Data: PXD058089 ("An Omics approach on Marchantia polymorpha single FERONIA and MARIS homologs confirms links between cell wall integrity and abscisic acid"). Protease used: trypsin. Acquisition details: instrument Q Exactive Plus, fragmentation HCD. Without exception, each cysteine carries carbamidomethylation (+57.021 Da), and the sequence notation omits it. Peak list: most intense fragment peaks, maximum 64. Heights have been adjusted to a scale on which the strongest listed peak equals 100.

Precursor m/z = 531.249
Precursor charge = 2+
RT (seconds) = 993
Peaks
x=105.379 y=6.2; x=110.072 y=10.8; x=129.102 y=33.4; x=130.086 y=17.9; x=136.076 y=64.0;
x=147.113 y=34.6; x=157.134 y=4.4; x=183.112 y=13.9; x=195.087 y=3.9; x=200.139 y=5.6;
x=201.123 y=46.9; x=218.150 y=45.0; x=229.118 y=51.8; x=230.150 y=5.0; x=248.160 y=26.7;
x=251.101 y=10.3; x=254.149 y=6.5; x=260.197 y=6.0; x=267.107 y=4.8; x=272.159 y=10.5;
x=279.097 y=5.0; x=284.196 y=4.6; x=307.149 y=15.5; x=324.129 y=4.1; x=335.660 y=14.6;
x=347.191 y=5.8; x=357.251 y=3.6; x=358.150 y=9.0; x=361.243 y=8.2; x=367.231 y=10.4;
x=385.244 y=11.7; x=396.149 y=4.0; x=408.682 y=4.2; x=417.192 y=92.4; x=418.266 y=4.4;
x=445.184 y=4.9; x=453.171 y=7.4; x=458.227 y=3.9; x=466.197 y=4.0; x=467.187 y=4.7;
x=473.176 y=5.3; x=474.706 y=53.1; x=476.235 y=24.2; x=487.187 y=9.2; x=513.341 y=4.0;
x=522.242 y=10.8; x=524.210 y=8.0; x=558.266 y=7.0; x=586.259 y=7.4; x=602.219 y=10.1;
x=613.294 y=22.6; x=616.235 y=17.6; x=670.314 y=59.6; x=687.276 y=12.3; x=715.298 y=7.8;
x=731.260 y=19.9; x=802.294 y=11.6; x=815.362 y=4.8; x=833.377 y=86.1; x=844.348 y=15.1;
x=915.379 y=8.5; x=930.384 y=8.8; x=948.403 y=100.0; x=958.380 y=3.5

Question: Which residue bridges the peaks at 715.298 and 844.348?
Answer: The residue matching the gap of 129.050 is glutamate (E), residue mass 129.043.

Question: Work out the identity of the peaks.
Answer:
147.113	y1
218.150	y2
347.191	y3
476.235	y4
613.294	y5
307.149	y5 2+
670.314	y6
335.660	y6 2+
833.377	y7
417.192	y7 2+
948.403	y8
474.706	y8 2+
229.118	b2
586.259	b5
715.298	b6
358.150	b6 2+
844.348	b7
915.379	b8
129.102	y1-H2O
130.086	y1-NH3
200.139	y2-H2O
458.227	y4-H2O
815.362	y7-H2O
408.682	y7-NH3 2+
930.384	y8-H2O
466.197	y8-NH3 2+
201.123	a2
558.266	a5
522.242	precursor-H2O 2+
195.087	internal-GH
251.101	internal-DY-CO
267.107	internal-HE
279.097	internal-DY
324.129	internal-GHE
396.149	internal-HEE
453.171	internal-GHEE
467.187	internal-HEEA
473.176	internal-DYGH
110.072	immonium H
136.076	immonium Y

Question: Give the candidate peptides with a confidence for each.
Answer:
#1 IDYGHEEAK, 0.99